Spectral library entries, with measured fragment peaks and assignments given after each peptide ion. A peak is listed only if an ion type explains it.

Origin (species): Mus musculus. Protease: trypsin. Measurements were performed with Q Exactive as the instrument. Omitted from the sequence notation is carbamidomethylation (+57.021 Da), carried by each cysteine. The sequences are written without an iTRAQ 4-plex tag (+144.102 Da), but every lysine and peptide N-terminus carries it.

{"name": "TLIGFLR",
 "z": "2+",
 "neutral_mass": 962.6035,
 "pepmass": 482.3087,
 "Mz": [120.081, 175.119, 145.109, 718.461, 246.157, 605.377, 492.293, 529.346, 218.162, 271.176, 359.241, 158.092, 475.265, 676.415, 318.180, 648.423, 418.245],
 "rel": [100, 98, 61, 60, 38, 37, 36, 36, 30, 24, 23, 23, 16, 12, 12, 9, 9],
 "assignment": ["F immonium", "y1", "cleaved tag", "y6", "b1", "y5", "y4", "b4", "a1", "y2-NH3", "b2", "y1-NH3", "y4-NH3", "b5", "int IGF", "a5", "y3-NH3"]}
Confidence: 99%

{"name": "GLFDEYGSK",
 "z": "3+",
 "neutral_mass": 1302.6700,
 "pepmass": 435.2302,
 "Mz": [136.076, 577.311, 291.215, 378.247, 315.215, 417.258, 706.354, 462.284, 287.220, 202.130, 120.081, 145.108, 598.333, 678.359, 102.055, 360.236, 174.134, 189.627, 245.077, 209.133, 580.321, 688.343, 221.092, 193.097],
 "rel": [100, 70, 55, 27, 27, 20, 19, 18, 13, 13, 11, 10, 8, 7, 7, 3, 3, 2, 2, 2, 2, 1, 1, 1],
 "assignment": ["Y immonium", "b4", "y1", "y2", "b2", "y3-H2O", "b5", "b3", "a2", "b1", "F immonium", "cleaved tag", "y4", "a5", "E immonium", "y2-H2O", "a1", "y2²⁺", "int DE", "y3-H2O²⁺", "y4-H2O", "b5-H2O", "int YG", "int YG-CO"]}
Confidence: 99%

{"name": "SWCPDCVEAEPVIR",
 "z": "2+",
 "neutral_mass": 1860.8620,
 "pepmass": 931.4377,
 "Mz": [484.324, 175.119, 232.141, 145.108, 373.116, 1072.545, 1284.627, 467.296, 197.128, 204.146, 684.404, 271.176, 550.257, 418.221, 169.133, 578.251, 813.445, 158.092, 601.229, 133.043, 213.087, 390.227, 912.511, 310.211, 472.185, 159.091, 232.111, 288.203, 260.106, 400.210, 790.331, 672.264, 389.148, 276.064],
 "rel": [100, 89, 75, 39, 37, 37, 32, 32, 31, 30, 30, 24, 23, 21, 19, 18, 15, 14, 13, 12, 12, 12, 12, 11, 11, 11, 11, 10, 8, 7, 7, 7, 7, 6],
 "assignment": ["y4", "y1", "b1", "cleaved tag", "int CPD", "y9", "y11", "y4-NH3", "int PV", "a1", "y6", "y2-NH3", "a3", "b2", "int PV-CO", "b3", "y7", "y1-NH3", "int PDCVE", "C(cam) immonium", "int PD", "a2", "y8", "int PVI", "int PDCV", "W immonium", "int CV-CO", "y2", "int CV", "b2-H2O", "b5", "int PDCVEA", "int CVE", "int DC"]}
Confidence: 99%

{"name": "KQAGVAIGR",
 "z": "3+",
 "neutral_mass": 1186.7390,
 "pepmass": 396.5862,
 "Mz": [175.119, 337.216, 145.108, 416.262, 158.093, 572.353, 273.186, 215.114, 308.705, 232.141, 209.156, 345.225, 228.135, 643.390, 386.750, 673.424, 328.198, 515.331, 771.448, 112.087, 754.422],
 "rel": [100, 67, 63, 63, 47, 44, 36, 32, 32, 26, 24, 24, 24, 24, 22, 18, 17, 16, 15, 15, 13],
 "assignment": ["y1", "b4²⁺", "cleaved tag", "y4", "y1-NH3", "y6", "b2²⁺", "y2-NH3", "b3²⁺", "y2", "b1²⁺", "y3", "int AGV", "y7", "b5²⁺", "b4", "y3-NH3", "y5", "y8", "R-NH3 immonium", "y8-NH3"]}
Confidence: 99%